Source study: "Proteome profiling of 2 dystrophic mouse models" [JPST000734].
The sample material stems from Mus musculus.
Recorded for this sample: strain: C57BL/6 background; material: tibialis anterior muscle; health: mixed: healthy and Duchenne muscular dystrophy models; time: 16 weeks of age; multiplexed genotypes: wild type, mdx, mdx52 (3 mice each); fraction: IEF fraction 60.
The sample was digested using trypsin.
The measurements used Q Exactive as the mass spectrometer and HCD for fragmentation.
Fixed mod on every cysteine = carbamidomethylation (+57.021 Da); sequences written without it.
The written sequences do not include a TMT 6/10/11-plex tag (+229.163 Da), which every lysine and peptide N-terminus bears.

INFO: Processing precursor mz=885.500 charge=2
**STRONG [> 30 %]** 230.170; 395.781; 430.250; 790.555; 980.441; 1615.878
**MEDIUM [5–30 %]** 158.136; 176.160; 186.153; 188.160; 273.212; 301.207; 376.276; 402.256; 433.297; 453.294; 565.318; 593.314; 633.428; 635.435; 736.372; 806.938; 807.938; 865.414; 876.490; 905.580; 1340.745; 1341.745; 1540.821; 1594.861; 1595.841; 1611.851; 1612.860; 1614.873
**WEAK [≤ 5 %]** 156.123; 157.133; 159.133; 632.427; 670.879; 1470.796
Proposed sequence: AEYE(me)EDKGK
Estimated confidence: highly likely
PTMs: methylation on E4; Molecular formula: C70[13C]12H131N14[15N]3O25; Bond coverage: 8 of 8; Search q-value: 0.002; Species: Mus musculus; Observed mass: 1768.985 Da; Order not shown by the fragments: none
Identified fragments:
376.276 → y(1)+
433.297 → y(2)+
790.555 → y(3)+
905.580 → y(4)+
453.294 → y(4)++
1340.745 → y(7)+
670.879 → y(7)++
301.207 → b(1)+
430.250 → b(2)+
593.314 → b(3)+
736.372 → b(4)+
865.414 → b(5)+
980.441 → b(6)+
273.212 → a(1)+
402.256 → a(2)+
565.318 → a(3)+
876.490 → prec-H2O++
230.170 → intact tag
1341.745 → y(7)+ isotope